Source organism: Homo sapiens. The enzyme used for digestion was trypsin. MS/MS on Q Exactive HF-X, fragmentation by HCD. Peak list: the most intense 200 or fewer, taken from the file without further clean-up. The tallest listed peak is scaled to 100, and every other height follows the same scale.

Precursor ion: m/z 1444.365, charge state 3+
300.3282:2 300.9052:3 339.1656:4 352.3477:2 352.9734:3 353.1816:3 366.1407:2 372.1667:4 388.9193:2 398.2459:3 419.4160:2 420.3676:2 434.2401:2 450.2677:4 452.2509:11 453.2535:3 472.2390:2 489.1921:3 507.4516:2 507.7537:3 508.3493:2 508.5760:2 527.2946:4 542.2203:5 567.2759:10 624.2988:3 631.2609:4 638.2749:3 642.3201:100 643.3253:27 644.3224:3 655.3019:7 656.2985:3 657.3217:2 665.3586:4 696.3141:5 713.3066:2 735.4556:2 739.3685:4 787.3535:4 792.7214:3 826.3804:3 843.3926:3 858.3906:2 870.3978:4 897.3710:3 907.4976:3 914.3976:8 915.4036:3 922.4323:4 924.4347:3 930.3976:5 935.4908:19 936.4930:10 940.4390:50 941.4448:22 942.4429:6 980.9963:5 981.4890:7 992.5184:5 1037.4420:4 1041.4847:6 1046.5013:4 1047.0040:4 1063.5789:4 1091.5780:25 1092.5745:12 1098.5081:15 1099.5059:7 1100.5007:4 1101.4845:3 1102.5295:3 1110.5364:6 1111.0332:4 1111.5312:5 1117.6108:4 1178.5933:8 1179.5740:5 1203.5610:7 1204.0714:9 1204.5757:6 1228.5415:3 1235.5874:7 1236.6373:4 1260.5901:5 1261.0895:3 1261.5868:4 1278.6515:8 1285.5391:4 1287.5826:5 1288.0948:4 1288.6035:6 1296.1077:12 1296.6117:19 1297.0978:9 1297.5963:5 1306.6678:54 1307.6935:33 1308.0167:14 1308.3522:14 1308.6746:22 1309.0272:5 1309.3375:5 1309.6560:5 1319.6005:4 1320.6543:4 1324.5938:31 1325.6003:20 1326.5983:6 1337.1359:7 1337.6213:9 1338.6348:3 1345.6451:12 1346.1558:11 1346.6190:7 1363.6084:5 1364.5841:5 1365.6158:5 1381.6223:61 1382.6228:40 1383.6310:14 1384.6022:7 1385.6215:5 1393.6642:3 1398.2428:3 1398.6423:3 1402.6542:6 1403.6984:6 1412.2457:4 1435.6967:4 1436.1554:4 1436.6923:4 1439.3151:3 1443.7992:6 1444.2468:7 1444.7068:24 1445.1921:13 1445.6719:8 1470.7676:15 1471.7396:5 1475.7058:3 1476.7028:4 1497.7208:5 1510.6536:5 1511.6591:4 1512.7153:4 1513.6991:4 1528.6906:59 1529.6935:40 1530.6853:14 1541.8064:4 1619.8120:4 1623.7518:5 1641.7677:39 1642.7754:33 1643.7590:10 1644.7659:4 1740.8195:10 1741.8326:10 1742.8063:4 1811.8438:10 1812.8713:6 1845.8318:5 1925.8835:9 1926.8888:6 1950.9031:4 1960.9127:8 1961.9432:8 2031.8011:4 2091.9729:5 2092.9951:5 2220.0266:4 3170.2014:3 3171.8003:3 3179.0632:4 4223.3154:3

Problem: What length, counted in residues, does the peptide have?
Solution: It contains 40 residues.

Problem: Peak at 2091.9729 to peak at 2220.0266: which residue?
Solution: Gap: 128.0537 | Match: glutamine (Q) | Residue mass: 128.0586

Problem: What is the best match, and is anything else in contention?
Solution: RLQEDPPVGVSGAPSENNIMQWNAVIFGPEGTPFEDGTFK (very high)

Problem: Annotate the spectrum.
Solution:
- y4, 452.2509
- y5, 567.2759
- y6, 696.3141
- y7, 843.3926
- y8, 940.4390
- y9, 1041.4847
- y10, 1098.5081
- y12, 1324.5938
- y13, 1381.6223
- y14, 1528.6906
- y15, 1641.7677
- y16, 1740.8195
- y17, 1811.8438
- y18, 1925.8835
- b3, 398.2459
- b4, 527.2946
- b5, 642.3201
- b6, 739.3685
- b8, 935.4908
- b9, 992.5184
- b10, 1091.5780
- b11, 1178.5933
- b13, 1306.6678
- b14, 1403.6984
- b16, 1619.8120
- b18²⁺, 924.4347
- b19²⁺, 980.9963
- b20, 2091.9729
- b20²⁺, 1046.5013
- b21, 2220.0266
- b21²⁺, 1110.5364
- b22²⁺, 1203.5610
- b23²⁺, 1260.5901
- b24²⁺, 1296.1077
- b25²⁺, 1345.6451
- b27²⁺, 1475.7058
- y4-H2O, 434.2401
- y8-H2O, 922.4323
- y13-H2O, 1363.6084
- y13-NH3, 1364.5841
- y14-H2O, 1510.6536
- y15-H2O, 1623.7518
- b5-H2O, 624.2988
- b24-NH3²⁺, 1287.5826
- b25-NH3²⁺, 1337.1359
- b26-NH3²⁺, 1393.6642
- a8, 907.4976
- a10, 1063.5789
- internal WNA, 372.1667
- internal PPVGV, 450.2677
- internal PFED, 489.1921
- internal PSENN, 542.2203
- internal PSENNI, 655.3019
- y4 13C, 453.2535
- b5 13C, 643.3253
- b8 13C, 936.4930
- y8 13C, 941.4448
- y8 13C2, 942.4429
- b20²⁺ 13C, 1047.0040
- b10 13C, 1092.5745
- y10 13C, 1099.5059
- y10 13C2, 1100.5007
- b21²⁺ 13C, 1111.0332
- b21²⁺ 13C2, 1111.5312
- b22²⁺ 13C, 1204.0714
- b22²⁺ 13C2, 1204.5757
- b23²⁺ 13C, 1261.0895
- b23²⁺ 13C2, 1261.5868
- b24-NH3²⁺ 13C, 1288.0948
- b24-NH3²⁺ 13C2, 1288.6035
- b24²⁺ 13C, 1296.6117
- y12 13C, 1325.6003
- y12 13C2, 1326.5983
- b25²⁺ 13C, 1346.1558
- y13 13C, 1382.6228
- y13 13C2, 1383.6310
- y14-H2O 13C, 1511.6591
- y14 13C, 1529.6935
- y14 13C2, 1530.6853
- y15 13C, 1642.7754
- y16 13C, 1741.8326
- y18 13C, 1926.8888

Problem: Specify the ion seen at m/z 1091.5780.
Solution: Identity of m/z 1091.5780: b10 - the first 10 residues (RLQEDPPVGV), charge 1+.

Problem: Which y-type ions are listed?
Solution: y4, y5, y6, y7, y8, y9, y10, y12, y13, y14, y15, y16, y17 and y18.